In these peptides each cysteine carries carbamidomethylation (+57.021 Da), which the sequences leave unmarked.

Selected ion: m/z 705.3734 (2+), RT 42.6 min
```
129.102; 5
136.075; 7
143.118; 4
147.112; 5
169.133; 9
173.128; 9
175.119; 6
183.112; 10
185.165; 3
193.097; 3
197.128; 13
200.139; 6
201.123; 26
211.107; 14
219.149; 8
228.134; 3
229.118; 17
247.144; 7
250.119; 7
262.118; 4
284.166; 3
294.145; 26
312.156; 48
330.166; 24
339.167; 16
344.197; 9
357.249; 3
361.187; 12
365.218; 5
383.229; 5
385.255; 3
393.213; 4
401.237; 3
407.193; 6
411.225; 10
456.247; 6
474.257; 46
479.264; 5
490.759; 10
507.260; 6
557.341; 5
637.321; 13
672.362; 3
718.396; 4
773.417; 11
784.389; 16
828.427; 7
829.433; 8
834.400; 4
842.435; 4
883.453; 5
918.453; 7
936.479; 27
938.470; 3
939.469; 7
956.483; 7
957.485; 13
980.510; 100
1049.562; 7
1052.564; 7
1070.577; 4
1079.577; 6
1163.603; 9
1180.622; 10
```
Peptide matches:
1. VFNIYTDATPLR | very high, 98%
Calculated mass: 1408.7351 Da
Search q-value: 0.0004
Protein match: ATP-dependent RNA helicase DDX51 (DDX51, Q8N8A6)
Organism: Homo sapiens
Precursor neutral mass: 1408.732 Da
Peak annotations:
936.479: y8+
361.187: b3+
773.417: y7+
1163.603: y10+
219.149: a2+
136.075: Y immonium
1049.562: y9+
247.144: b2+
175.119: y1+
557.341: y5+
672.362: y6+
385.255: y3+
Probably mixed in: EVTVPVFYPTEK (2+, m/z 704.87): y1+ 147.112, b2+ 229.118, b3+ 330.166, y4+ 474.257, y5+ 637.321, y6+ 784.389, y7+ 883.453, y8+ 980.510, y9+ 1079.577, y10+ 1180.622

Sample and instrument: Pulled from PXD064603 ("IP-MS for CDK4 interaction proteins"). The sample is from Homo sapiens. Experimental condition: strain: HEK-293T; material: cells; genotype: Flag empty vector; treatment: anti-Flag immunoprecipitation; time: 48 h after transfection; extract: Flag M2-agarose pull-down, SDS-PAGE. The digestion used trypsin. The instrument was Orbitrap Fusion Lumos, and the fragmentation method was HCD.